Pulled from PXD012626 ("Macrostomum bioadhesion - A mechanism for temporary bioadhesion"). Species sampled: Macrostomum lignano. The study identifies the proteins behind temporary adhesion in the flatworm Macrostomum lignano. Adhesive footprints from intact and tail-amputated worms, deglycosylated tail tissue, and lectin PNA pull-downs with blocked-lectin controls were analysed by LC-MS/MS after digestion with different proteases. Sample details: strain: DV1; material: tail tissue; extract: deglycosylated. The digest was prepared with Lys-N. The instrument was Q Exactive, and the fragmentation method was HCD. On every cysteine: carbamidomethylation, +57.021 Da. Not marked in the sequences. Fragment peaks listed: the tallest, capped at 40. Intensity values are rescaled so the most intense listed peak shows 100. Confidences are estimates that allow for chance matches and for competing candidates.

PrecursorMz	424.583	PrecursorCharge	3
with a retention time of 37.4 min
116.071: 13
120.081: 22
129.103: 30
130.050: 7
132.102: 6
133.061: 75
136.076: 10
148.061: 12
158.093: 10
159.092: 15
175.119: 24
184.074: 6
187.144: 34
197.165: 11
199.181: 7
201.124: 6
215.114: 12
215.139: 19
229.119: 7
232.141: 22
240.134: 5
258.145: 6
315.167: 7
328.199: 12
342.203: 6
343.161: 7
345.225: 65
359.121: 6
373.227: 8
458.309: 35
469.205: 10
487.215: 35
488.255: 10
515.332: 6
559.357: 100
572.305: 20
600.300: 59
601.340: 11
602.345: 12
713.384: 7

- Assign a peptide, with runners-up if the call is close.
  - KEGGDIITIIGR, 0.99

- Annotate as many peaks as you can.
  175.12 y(1) | 232.14 y(2) | 345.23 y(3) | 458.31 y(4) | 559.36 y(5) | 258.15 b(2) | 315.17 b(3) | 487.22 b(5) | 600.30 b(6) | 713.38 b(7) | 158.09 y(1)-NH3 | 215.11 y(2)-NH3 | 328.20 y(3)-NH3 | 240.13 b(2)-H2O | 469.21 b(5)-H2O | 572.31 a(6) | 187.14 internal IT-CO | 201.12 internal DI-CO | 215.14 internal IT | 229.12 internal DI | 342.20 internal DII | 343.16 internal GGDI | 359.12 internal EGGD

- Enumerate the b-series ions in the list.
  b2, b3, b5, b6 and b7.

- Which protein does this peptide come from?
  K Homology domain-containing protein (BOX15_Mlig028018g2, A0A267FWT4), residues 766 to 777 (shared; other genes: 5).

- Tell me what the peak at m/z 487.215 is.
  Identity of m/z 487.215: b(5) - the first 5 residues (KEGGD), charge 1+.